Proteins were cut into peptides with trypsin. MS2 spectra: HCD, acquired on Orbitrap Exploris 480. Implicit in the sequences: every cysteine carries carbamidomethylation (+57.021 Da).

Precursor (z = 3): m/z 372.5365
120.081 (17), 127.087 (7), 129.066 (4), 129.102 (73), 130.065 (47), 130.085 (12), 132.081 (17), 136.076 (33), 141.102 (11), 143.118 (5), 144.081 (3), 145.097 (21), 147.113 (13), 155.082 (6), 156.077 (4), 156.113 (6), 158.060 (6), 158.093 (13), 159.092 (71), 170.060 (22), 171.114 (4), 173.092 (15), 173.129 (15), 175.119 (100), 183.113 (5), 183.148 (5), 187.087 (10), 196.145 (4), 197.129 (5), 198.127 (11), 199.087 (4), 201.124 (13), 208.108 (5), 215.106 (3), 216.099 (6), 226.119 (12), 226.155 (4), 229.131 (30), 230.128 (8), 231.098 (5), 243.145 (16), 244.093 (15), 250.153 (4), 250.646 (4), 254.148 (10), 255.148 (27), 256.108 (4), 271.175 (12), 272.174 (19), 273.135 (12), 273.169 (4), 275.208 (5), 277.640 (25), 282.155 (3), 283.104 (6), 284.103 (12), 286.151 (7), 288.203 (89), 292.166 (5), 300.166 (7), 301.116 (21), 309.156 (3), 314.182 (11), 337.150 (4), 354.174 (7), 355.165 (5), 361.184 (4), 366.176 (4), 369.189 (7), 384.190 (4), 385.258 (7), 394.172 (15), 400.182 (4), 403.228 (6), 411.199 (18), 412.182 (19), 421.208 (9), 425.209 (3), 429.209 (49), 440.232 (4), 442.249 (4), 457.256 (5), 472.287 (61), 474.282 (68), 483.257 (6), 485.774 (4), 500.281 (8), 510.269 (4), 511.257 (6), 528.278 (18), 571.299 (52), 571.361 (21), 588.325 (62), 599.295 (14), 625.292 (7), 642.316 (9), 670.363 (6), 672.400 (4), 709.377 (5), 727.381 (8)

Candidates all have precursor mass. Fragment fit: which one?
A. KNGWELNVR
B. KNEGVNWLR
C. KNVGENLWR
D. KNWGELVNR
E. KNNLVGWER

B, i.e. KNEGVNWLR. Tally of matched b and y ions: 3 for A, 9 for B, 6 for C, 2 for D and 2 for E.

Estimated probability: 0.99
Peak labels:
158.093 y1-NH3
159.092 imm(W)
175.119 y1
215.106 b4(2+)
216.099 internal NE-CO
226.119 b2-NH3
229.131 y3-NH3(2+)
243.145 b2
244.093 internal NE
271.175 y2-NH3
283.104 internal NEG-H2O
286.151 y4-NH3(2+)
288.203 y2
301.116 internal NEG
354.174 b3-H2O
400.182 internal NEGV
411.199 b4-H2O
412.182 b4-NH3
429.209 b4
457.256 y3-NH3
474.282 y3
500.281 a5
510.269 b5-H2O
528.278 b5
571.299 y4-NH3
588.325 y4
625.292 b6-NH3
642.316 b6
670.363 y5-NH3
727.381 y6-NH3